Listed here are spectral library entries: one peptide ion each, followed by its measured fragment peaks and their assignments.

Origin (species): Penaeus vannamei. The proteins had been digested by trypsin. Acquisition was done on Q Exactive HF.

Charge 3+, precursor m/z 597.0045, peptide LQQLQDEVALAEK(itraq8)
101.071 / 82 "immonium Q"
102.055 / 104 "immonium E"
110.071 / 447
129.066 / 139
131.117 / 54
133.043 / 48
136.075 / 161
141.093 / 70
143.099 / 119
145.098 / 179
145.112 / 67
147.110 / 93
156.076 / 193
157.097 / 81
157.133 / 130
158.081 / 213
159.091 / 73
159.104 / 50
160.088 / 117
163.097 / 52
163.111 / 99
165.054 / 50
171.076 / 279
173.091 / 77
175.119 / 181
182.081 / 108
183.149 / 1000
185.092 / 62
185.128 / 116
188.110 / 49
189.087 / 281
195.076 / 50
199.180 / 198
201.087 / 55
201.182 / 430
203.121 / 53
203.183 / 101
205.190 / 54
211.143 / 395
217.081 / 288
219.192 / 439
221.194 / 81
223.200 / 70
225.097 / 87
227.175 / 93
242.149 / 145 "b2"
243.197 / 56
245.076 / 87
253.077 / 188
284.124 / 73
293.166 / 54
305.209 / 172
314.133 / 124
317.169 / 50
323.219 / 101
324.160 / 62
335.180 / 99
342.202 / 63
344.157 / 56
350.146 / 195
353.182 / 55 "b3-NH3"
361.171 / 53
368.118 / 80
370.208 / 158 "b3"
411.223 / 51
418.291 / 59
419.166 / 85
420.238 / 66
428.212 / 64
437.176 / 202
447.302 / 53
451.315 / 762 "y1"
482.819 / 93
483.294 / 74 "b4"
488.230 / 53
539.361 / 49
553.237 / 144
556.249 / 68
560.282 / 53
562.351 / 115 "y2-H2O"
564.401 / 215
566.235 / 134
580.359 / 349 "y2"
584.244 / 177
611.352 / 48 "b5"
647.306 / 65
651.397 / 414 "y3"
663.467 / 188
726.378 / 47 "b6"
747.307 / 143
761.399 / 68
764.480 / 100 "y4"
765.320 / 606
835.521 / 70 "y5"
855.420 / 179 "b7"
878.402 / 90
889.397 / 66
954.484 / 59 "b8"
975.458 / 67
1025.515 / 58 "b9"
Probability: 99%

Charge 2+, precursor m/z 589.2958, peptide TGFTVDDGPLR
110.072 / 129
112.088 / 48 "immonium R-NH3"
129.102 / 29
131.082 / 85 "a2"
136.075 / 63
139.086 / 63
141.093 / 88
143.101 / 65
145.099 / 110
145.110 / 55
147.110 / 73
149.117 / 52
155.119 / 29
157.097 / 96
158.081 / 52
158.094 / 81 "y1-NH3"
159.077 / 236 "b2"
159.104 / 46
160.089 / 69
161.110 / 30
163.098 / 31
163.111 / 62
173.129 / 137 "int(TV-CO)"
175.119 / 624 "y1"
176.107 / 72
177.102 / 62 "int(GF-CO)"
183.113 / 42 "int(TV-H2O)"
183.149 / 51 "int(PL-CO)"
201.125 / 60 "int(TV)"
201.182 / 208
203.184 / 100
205.098 / 36 "int(GF)"
205.191 / 54
211.144 / 34 "int(PL)"
219.193 / 147
221.129 / 107 "int(FT-CO)"
221.195 / 63
223.201 / 55
231.113 / 104 "int(FT-H2O)"
240.134 / 31
249.123 / 112 "int(FT)"
253.079 / 85
259.093 / 37
261.123 / 61
271.177 / 151 "y2-NH3"
288.135 / 102 "b3-H2O"
288.203 / 49 "y2"
294.076 / 32
302.135 / 137
305.207 / 158
306.145 / 223 "b3"
368.230 / 45 "y3-NH3"
371.168 / 49
385.255 / 54 "y3"
387.271 / 354
389.183 / 162 "b4-H2O"
390.299 / 30
404.276 / 147
407.192 / 70 "b4"
418.294 / 170
425.252 / 82 "y4-NH3"
442.278 / 1000 "y4"
451.314 / 136
460.256 / 44
473.297 / 182
478.274 / 28
479.755 / 30
491.308 / 167
501.322 / 73
544.370 / 38
547.339 / 35
557.302 / 378 "y5"
557.846 / 103
559.318 / 31
562.383 / 54
564.401 / 33
572.377 / 73
579.843 / 31
630.355 / 63
655.311 / 35 "y6-NH3"
672.332 / 644 "y6"
676.380 / 37
685.374 / 39
719.436 / 34
759.397 / 139
760.524 / 45
771.400 / 430 "y7"
781.425 / 31
818.460 / 52
854.442 / 35 "y8-H2O"
872.459 / 793
882.434 / 49
889.491 / 43
958.500 / 62
959.516 / 45
1016.576 / 46
1019.516 / 76 "y9"
1032.595 / 44
1034.592 / 115
1076.546 / 46 "y10"
Probability: 99%

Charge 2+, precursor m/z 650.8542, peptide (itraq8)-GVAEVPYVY
102.055 / 117 "immonium E"
104.053 / 163
110.071 / 334
110.079 / 35
124.087 / 34
129.102 / 51
130.065 / 81
133.043 / 34
136.076 / 373 "immonium Y"
139.086 / 107
141.093 / 201
143.099 / 172
145.099 / 169
145.110 / 101
147.110 / 170
149.117 / 81
153.108 / 66
156.076 / 116
157.096 / 84
158.081 / 60
159.091 / 127
159.102 / 104
160.088 / 84
161.111 / 86
163.098 / 61
163.111 / 114
165.055 / 78
175.119 / 133
182.081 / 197 "y1"
183.149 / 61
188.110 / 35
197.129 / 36
201.088 / 38
201.124 / 63
201.182 / 473
203.183 / 293
205.190 / 100
211.144 / 50
213.087 / 45
213.123 / 208
215.120 / 33
219.193 / 428
221.194 / 350
223.200 / 117
229.120 / 56
233.128 / 451
235.144 / 60
250.150 / 40
253.079 / 152
261.123 / 494
261.153 / 35
263.139 / 36 "y2-H2O"
272.171 / 36
281.150 / 133 "y2"
305.207 / 274
309.182 / 69
323.218 / 94
328.188 / 39
331.192 / 72
359.027 / 62
360.193 / 129
362.229 / 151 "b1"
380.724 / 111
388.283 / 52
404.276 / 54
413.228 / 48
418.295 / 88
420.240 / 50
431.241 / 63
433.305 / 62 "a2"
440.277 / 65
450.317 / 40
451.242 / 39
451.314 / 637
461.298 / 259 "b2"
468.271 / 137
532.334 / 200 "b3"
538.351 / 62
541.267 / 49 "y4"
548.368 / 106
552.358 / 87
562.362 / 35
579.785 / 35
599.310 / 41
604.363 / 44
611.351 / 64
632.399 / 47
633.383 / 168 "a4"
637.410 / 33
660.381 / 66
661.377 / 1000 "b4"
732.457 / 85
747.430 / 58
759.443 / 36
760.445 / 984 "b5"
857.495 / 61 "b6"
858.470 / 41
992.567 / 50 "a7"
996.509 / 35
1020.569 / 166 "b7"
Probability: 99%